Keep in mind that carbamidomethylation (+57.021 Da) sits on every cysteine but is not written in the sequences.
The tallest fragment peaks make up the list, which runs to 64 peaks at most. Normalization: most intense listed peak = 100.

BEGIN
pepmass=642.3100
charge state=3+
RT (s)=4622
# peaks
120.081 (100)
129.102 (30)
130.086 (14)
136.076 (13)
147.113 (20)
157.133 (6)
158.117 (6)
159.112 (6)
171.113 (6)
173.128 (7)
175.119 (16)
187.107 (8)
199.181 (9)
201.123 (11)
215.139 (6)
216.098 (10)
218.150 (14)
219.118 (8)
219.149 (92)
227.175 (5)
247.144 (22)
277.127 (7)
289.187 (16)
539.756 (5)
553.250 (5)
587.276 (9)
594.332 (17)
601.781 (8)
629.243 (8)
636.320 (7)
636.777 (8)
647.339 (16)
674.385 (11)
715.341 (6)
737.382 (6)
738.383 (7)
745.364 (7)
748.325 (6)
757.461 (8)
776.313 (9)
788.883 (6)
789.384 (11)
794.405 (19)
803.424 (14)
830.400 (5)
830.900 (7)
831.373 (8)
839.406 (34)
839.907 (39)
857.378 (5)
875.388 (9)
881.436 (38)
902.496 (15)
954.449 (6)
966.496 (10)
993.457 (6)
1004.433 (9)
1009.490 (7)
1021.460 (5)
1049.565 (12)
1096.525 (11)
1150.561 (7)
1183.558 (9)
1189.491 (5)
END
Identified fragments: 147.113 (y1 +K) | 218.150 (y2 +A) | 289.187 (y3 +A) | 674.385 (y7) | 803.424 (y8 +E) | 902.496 (y9 +V) | 1049.565 (y10 +F) | 745.364 (y14++) | 788.883 (y15++ +S) | 839.406 (y16++ +T) | 247.144 (b2 +FV) | 875.388 (b8) | 129.102 (y1-H2O) | 130.086 (y1-NH3) | 201.123 (y2-NH3) | 830.400 (y16-H2O++) | 830.900 (y16-NH3++) | 857.378 (b8-H2O) | 219.149 (a2) | 171.113 (int VA) | 120.081 (immonium F) | 789.384 (y15++ isotope) | 839.907 (y16++ isotope)
ID: FVTSTSDHFVEGQTVAAK via the M+1 peak, probability 90%
Cleavages seen: 10 of 17 | Source protein: Protein RRP5 homolog (PDCD11, Q14690) | Location: 765-782 | Measured neutral mass: 1923.908 Da (M+1 peak) | Residues whose order the peaks leave open: F1-V2, T5-H8, G12-V15

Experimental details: This one is from Homo sapiens. Conditions of this sample: run type: fraction series; strain: HEK293; material: cells; dose: 250 µg peptide; fraction: 03. Protein digestion was performed with trypsin. Fragmentation by HCD.